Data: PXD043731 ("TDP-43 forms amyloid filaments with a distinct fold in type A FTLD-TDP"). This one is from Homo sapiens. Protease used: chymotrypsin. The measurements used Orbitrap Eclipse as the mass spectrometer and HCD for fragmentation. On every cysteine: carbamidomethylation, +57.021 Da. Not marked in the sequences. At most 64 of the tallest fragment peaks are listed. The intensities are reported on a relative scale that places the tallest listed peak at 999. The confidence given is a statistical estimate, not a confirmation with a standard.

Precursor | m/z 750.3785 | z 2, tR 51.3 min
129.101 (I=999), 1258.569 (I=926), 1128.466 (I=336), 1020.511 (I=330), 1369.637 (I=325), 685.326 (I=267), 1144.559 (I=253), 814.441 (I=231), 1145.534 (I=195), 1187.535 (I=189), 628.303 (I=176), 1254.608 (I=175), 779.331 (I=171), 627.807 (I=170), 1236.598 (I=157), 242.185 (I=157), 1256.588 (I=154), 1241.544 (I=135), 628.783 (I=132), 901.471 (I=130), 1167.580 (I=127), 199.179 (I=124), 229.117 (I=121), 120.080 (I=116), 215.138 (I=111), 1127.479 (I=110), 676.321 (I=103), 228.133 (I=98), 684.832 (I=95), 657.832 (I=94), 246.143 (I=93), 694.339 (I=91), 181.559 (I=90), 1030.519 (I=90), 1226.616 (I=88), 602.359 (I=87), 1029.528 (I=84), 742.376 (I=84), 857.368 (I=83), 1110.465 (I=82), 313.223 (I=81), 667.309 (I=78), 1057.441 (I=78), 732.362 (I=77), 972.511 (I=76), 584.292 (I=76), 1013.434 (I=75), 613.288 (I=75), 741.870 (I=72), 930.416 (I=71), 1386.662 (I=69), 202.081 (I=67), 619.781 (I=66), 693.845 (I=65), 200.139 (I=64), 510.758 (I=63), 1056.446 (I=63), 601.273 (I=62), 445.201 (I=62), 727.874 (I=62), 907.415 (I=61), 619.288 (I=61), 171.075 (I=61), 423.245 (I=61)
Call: IKAGSRYEDFSNL (99%)
Modifications: none
Molecular formula: C66H102N18O22
Mass error: +0.6 ppm
Share of listed intensity explained: 49%
Cleavages seen: 7 of 12
Protein match: Cytochrome b-c1 complex subunit 2, mitochondrial (UQCRC2, P22695)
Observed mass: 1498.742 Da
Peaks accounted for: 1258.569 [y11] | 1020.511 [b9] | 1369.637 [y12-NH3] | 685.326 [y12-NH3^2] | 1187.535 [y10] | 628.303 [b11^2 isotope] | 1254.608 [b11] | 627.807 [b11^2] | 1236.598 [b11-H2O] | 242.185 [b2] | 1241.544 [y11-NH3] | 1167.580 [b10] | 229.117 [y2-NH3] | 120.080 [immonium F] | 676.321 [b12-NH3^2] | 228.133 [y2-H2O] | 684.832 [b12^2] | 246.143 [y2] | 1226.616 [a11] | 742.376 [prec-NH3^2 isotope] | 313.223 [b3] | 584.292 [b10^2] | 741.870 [prec-NH3^2] | 1386.662 [y12] | 202.081 [internal SN] | 200.139 [internal KA] | 510.758 [b9^2] | 619.288 [b11-NH3^2]